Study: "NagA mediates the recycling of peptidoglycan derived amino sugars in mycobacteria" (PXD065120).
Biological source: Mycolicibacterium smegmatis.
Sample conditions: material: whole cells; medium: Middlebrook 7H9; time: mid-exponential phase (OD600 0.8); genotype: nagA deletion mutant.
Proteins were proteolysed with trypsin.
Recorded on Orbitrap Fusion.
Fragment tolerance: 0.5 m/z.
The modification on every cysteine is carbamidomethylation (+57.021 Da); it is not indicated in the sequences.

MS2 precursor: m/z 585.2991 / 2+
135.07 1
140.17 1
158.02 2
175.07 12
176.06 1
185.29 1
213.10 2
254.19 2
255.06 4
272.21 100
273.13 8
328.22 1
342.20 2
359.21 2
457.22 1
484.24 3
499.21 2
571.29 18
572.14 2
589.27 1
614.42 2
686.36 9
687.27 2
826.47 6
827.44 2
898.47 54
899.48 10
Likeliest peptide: LVDSRDPDPR, confident
Modifications: none | Elemental formula: C48H80N16O18 | Calculated mass: 1168.5836 Da | Explained intensity: 87% | Backbone bonds with an ion: 5 of 9 | Protein: Pup deamidase/depupylase (dop, A0QZ49) | Taxon: Mycolicibacterium smegmatis | Precursor neutral mass: 1168.584 Da
Annotation:
mz,ion
175.07,y1
272.21,y2
484.24,y4
328.22,b3
571.29,b5
686.36,b6
898.47,b8
254.19,y2-H2O
255.06,y2-NH3
572.14,b5 isotope
687.27,b6 isotope
899.48,b8 isotope